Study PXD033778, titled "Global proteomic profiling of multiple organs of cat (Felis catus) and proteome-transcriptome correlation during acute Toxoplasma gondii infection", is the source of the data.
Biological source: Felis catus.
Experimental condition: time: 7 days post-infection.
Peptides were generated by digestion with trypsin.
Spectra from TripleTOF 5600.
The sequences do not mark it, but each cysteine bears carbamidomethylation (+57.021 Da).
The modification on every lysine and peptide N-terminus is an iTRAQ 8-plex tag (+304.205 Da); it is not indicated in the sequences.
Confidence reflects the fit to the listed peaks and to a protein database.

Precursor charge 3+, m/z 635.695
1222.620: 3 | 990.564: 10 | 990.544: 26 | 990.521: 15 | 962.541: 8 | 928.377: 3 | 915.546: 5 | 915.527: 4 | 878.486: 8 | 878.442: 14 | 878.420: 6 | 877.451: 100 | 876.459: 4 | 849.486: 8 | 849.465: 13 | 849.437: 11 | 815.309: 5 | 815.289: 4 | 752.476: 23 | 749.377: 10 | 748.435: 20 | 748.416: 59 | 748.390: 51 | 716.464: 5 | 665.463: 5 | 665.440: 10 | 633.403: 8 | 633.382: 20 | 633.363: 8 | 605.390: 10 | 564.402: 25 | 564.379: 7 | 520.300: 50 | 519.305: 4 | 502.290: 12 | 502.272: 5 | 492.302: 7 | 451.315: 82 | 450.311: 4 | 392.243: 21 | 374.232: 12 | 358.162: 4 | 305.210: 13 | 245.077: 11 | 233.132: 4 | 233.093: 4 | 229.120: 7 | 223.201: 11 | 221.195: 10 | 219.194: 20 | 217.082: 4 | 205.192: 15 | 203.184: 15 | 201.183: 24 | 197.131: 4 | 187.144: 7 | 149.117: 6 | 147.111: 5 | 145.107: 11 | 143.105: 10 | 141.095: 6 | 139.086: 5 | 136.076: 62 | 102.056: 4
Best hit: SQIDELYSTIK
ID confidence: 99%
Not ruled out: none in contention
Modified residues: only the fixed ones; Chemical formula: C71[13C]14H141N19[15N]2O27; Explained intensity: 57%; Backbone bonds with an ion: 10 of 10; From protein: Long-chain-fatty-acid--CoA ligase (ACSL1, A0ABI7X0R7); Organism: Felis catus; Observed mass: 1904.063 Da; Residues the ladder does not order: none
Fragment assignments: 451.315: y1, 564.402: y2, 665.440: y3, 752.476: y4, 915.546: y5, 392.243: b1, 520.300: b2, 633.382: b3, 748.416: b4, 877.451: b5, 990.544: b6, 502.290: b2-H2O, 1222.620: b8-H2O, 492.302: a2, 605.390: a3, 962.541: a6, 217.082: internal DE-CO, 245.077: internal DE, 358.162: internal IDE, 136.076: imm(Y), 305.210: whole tag